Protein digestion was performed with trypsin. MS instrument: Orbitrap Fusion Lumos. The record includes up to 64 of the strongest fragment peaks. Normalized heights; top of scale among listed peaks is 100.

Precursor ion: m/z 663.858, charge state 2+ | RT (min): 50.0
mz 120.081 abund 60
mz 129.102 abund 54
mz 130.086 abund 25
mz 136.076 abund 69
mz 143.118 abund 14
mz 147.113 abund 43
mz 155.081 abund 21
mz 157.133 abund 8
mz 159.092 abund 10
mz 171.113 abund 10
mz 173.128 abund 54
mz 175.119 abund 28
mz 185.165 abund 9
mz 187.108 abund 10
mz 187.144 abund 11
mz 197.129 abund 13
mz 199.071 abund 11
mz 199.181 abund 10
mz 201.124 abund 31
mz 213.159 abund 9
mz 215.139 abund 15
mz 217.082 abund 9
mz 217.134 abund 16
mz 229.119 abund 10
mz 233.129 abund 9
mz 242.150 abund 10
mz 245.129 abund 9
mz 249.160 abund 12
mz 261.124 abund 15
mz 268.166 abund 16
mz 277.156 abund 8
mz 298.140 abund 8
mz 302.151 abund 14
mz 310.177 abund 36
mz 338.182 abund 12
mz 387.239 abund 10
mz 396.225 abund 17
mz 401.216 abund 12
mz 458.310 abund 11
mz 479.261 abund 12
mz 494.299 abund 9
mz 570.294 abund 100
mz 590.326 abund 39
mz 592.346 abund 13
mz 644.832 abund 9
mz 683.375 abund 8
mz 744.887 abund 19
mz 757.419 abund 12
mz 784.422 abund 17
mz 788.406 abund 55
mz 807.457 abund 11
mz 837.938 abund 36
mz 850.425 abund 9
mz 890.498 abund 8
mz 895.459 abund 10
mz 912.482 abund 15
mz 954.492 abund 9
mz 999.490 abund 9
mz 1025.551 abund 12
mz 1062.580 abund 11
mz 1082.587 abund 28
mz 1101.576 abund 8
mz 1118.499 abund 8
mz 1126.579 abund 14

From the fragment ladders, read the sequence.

The neutral mass calculated from the precursor m/z 663.858 and charge 2+ is 1325.701 Da.

The y-ion series, read from the C-terminus, with a start of 19.018 (water plus a proton):
y1 147.113: +128.095 = K
y2 310.177: +163.064 = Y
y4 570.294: +260.117 = maybe L/I + M(+15.99), or P + Y; order not shown
y5 683.375: +113.081 = L/I
y6 784.422: +101.047 = T
y7 912.482: +128.060 = Q
y8 1025.551: +113.069 = L/I
y9 1082.587: +57.036 = G
From the final y ion to the whole peptide (MH+): 244.12 = maybe F + P, or L/I + M; order not shown

b ladder as read from the N-terminus, with a proton (1.007) as the base:
b2 245.129: +244.122 = maybe F + P, or L/I + M; order not shown
b3 302.151: +57.022 = G
b(n) 757.419: +455.268 = a stretch of undetermined residues

These singly charged ions give only part of the sequence: [244.122]GLQTL[260.117]YK. I and L are not distinguished.

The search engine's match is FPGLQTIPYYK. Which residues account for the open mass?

The gap of 244.122 is FP, calculated 244.121.
The gap of 260.117 is PY, calculated 260.116.
Peptide mass: 1325.702 Da (calculated).

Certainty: firm, 99%
Fragment annotation: 147.11 (y1); 310.18 (y2); 570.29 (y4); 683.38 (y5); 784.42 (y6); 912.48 (y7); 1025.55 (y8); 1082.59 (y9); 590.33 (y10++); 245.13 (b2); 302.15 (b3); 757.42 (b7); 129.10 (y1-H2O); 130.09 (y1-NH3); 895.46 (y7-NH3); 217.13 (a2); 143.12 (internal GL-CO); 155.08 (internal PG); 171.11 (internal GL); 187.14 (internal TI-CO); 197.13 (internal TI-H2O); 215.14 (internal TI); 233.13 (internal PY-CO); 242.15 (internal LQ); 261.12 (internal PY); 268.17 (internal PGL); 396.23 (internal PGLQ); 120.08 (imm(F)); 136.08 (imm(Y))